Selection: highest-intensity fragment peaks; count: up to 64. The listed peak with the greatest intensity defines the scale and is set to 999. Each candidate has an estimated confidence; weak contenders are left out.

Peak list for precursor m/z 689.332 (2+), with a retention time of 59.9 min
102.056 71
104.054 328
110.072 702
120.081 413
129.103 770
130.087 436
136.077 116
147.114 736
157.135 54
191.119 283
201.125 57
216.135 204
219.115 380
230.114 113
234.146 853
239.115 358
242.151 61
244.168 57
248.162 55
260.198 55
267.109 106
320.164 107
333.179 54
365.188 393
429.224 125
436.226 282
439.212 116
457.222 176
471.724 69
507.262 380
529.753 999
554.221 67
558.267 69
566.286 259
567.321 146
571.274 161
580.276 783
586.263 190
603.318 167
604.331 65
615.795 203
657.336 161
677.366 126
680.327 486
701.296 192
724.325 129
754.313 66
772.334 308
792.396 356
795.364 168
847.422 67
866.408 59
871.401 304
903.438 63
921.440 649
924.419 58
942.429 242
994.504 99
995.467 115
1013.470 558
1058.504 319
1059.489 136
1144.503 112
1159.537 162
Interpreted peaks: {"immonium E": 102.056, "immonium M": 104.054, "immonium H": 110.072, "immonium F": 120.081, "y1-H2O": 129.103, "y1-NH3": 130.087, "y1": 147.114, "a2": 191.119, "y2-H2O": 216.135, "b2": 219.115, "y2": 234.146, "int TH": 239.115, "int AVA": 242.151, "int HE": 267.109, "b3": 320.164, "y3": 365.188, "a4": 429.224, "y4": 436.226, "b4-H2O": 439.212, "b4": 457.222, "b9^2+": 471.724, "y5": 507.262, "y10^2+": 529.753, "a5": 558.267, "y11-H2O^2+": 571.274, "y11^2+": 580.276, "b5": 586.263, "y12^2+": 615.795, "y7": 677.366, "parent-H2O^2+": 680.327, "b6": 701.296, "b7-H2O": 754.313, "b7": 772.334, "y8": 792.396, "b8": 871.401, "y9-H2O": 903.438, "y9": 921.440, "b9-H2O": 924.419, "b9": 942.429, "b10-H2O": 995.467, "b10": 1013.470, "y10": 1058.504, "b11": 1144.503, "y11": 1159.537}
Best match: FATHEDAVAAMSK
Estimated confidence: 0.99
Calculated monoisotopic mass: 1376.6395 Da
Species: Homo sapiens
Observed mass: 1376.649 Da

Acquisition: Origin (species): Homo sapiens. Sample details: method: Q Exactive, LC-MS/MS. Which fragmentation method? HCD.